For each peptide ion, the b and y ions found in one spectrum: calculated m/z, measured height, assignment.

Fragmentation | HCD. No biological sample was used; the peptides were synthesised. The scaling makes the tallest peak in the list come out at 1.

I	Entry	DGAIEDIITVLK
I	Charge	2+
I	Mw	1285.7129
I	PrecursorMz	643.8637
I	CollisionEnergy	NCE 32
#Ion m/z;RA;Annotation
147.113;0.06;y1+
173.056;0.51;b2+
244.093;1.00;b3+
260.197;0.12;y2+
357.177;0.08;b4+
359.265;0.09;y3+
460.313;0.21;y4+
486.219;0.02;b5+
573.397;0.12;y5+
601.246;0.03;b6+
686.481;0.09;y6+
714.330;0.02;b7+
801.508;0.25;y7+
930.551;0.50;y8+
1043.635;0.15;y9+

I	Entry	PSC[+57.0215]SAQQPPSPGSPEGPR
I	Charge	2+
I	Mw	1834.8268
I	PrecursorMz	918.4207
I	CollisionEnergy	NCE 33
#Ion m/z;RA;Annotation
185.092;0.02;b2+
329.193;0.07;y3+
345.123;0.05;b3+
432.155;0.05;b4+
503.192;0.06;b5+
539.270;0.06;y11++
555.289;0.06;y5+
631.250;0.11;b6+
642.321;0.01;y6+
759.309;0.18;b7+
796.395;0.15;y8+
856.362;0.03;b8+
883.427;0.04;y9+
980.480;0.13;y10+
1040.447;0.02;b10+
1077.532;1.00;y11+
1205.591;0.09;y12+
1333.650;0.04;y13+
1404.687;0.02;y14+
1491.719;0.01;y15+

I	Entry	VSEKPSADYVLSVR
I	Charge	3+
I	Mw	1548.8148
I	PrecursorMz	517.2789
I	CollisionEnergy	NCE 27
#Ion m/z;RA;Annotation
175.119;0.03;y1+
187.108;0.07;b2+
237.655;0.05;y4++
274.187;0.04;y2+
287.190;0.04;y5++
361.219;0.37;y3+
368.721;0.02;y6++
407.701;0.06;b8++
444.245;0.01;b4+
474.303;1.00;y4+
489.232;0.09;b9++
538.767;0.02;b10++
553.796;0.05;y10++
573.372;0.29;y5+
617.843;0.05;y11++
682.364;0.08;y12++
699.367;0.03;b7+
725.880;0.34;y13++
736.435;0.08;y6+
814.394;0.31;b8+
851.462;0.03;y7+
977.457;0.36;b9+
1076.526;0.08;b10+
1106.584;0.11;y10+

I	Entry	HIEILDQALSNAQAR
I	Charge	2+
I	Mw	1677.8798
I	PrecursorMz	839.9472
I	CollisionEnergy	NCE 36
#Ion m/z;RA;Annotation
175.119;0.39;y1+
251.150;1.00;b2+
380.193;0.53;b3+
493.277;0.22;b4+
646.327;0.19;y6+
759.411;0.14;y7+
830.448;0.27;y8+
958.506;0.54;y9+
1073.533;0.50;y10+
1186.617;0.51;y11+
1299.702;0.23;y12+
1428.744;0.73;y13+
1541.828;0.14;y14+

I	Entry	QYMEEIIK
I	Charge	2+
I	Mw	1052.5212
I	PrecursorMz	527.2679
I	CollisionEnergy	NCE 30
#Ion m/z;RA;Annotation
147.113;0.56;y1+
260.197;0.38;y2+
292.129;0.07;b2+
373.281;0.17;y3+
381.707;0.17;y6++
423.170;0.01;b3+
463.239;0.03;y7++
502.324;0.39;y4+
631.366;0.81;y5+
681.255;0.01;b5+
762.407;1.00;y6+
794.339;0.01;b6+
925.470;0.15;y7+

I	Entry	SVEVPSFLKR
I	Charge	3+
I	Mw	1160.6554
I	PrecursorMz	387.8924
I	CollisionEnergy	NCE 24
#Ion m/z;RA;Annotation
175.119;0.02;y1+
187.108;0.14;b2+
303.214;0.02;y2+
316.150;0.02;b3+
325.703;0.02;y5++
374.229;1.00;y6++
416.298;0.02;y3+
423.763;0.10;y7++
488.285;0.13;y8++
537.819;0.01;y9++
563.366;0.05;y4+
650.398;0.09;y5+
747.451;0.41;y6+

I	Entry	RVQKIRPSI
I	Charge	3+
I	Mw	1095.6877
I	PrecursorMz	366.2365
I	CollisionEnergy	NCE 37
#Ion m/z;RA;Annotation
132.102;0.17;y1+
192.621;0.02;b3++
219.134;0.12;y2+
256.177;0.82;b2+
313.211;0.08;b5++
316.187;0.31;y3+
357.237;0.06;y6++
384.235;0.47;b3+
391.261;0.16;b6++
439.788;0.05;b7++
472.288;1.00;y4+
483.304;0.05;b8++
512.330;0.36;b4+
585.372;0.79;y5+
625.414;0.11;b5+
713.467;0.20;y6+
878.568;0.01;b7+

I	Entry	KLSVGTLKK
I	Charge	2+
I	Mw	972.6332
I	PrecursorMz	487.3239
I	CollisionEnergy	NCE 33
#Ion m/z;RA;Annotation
147.113;0.40;y1+
242.186;0.21;b2+
275.208;0.23;y2+
329.218;0.04;b3+
388.292;0.08;y3+
428.287;0.02;b4+
489.340;0.04;y4+
546.361;0.21;y5+
586.356;0.17;b6+
645.429;0.13;y6+
699.440;0.13;b7+
732.461;1.00;y7+
827.535;0.17;b8+
845.545;0.62;y8+

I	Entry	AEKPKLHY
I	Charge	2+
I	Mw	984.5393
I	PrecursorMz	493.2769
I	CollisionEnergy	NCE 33
#Ion m/z;RA;Annotation
182.081;0.12;y1+
201.087;0.21;b2+
319.140;0.61;y2+
329.182;0.06;b3+
393.237;0.29;y6++
402.740;0.17;b7++
432.224;0.20;y3+
457.758;0.03;y7++
560.319;0.08;y4+
657.372;1.00;y5+
667.414;0.03;b6+
785.467;0.23;y6+
804.473;0.03;b7+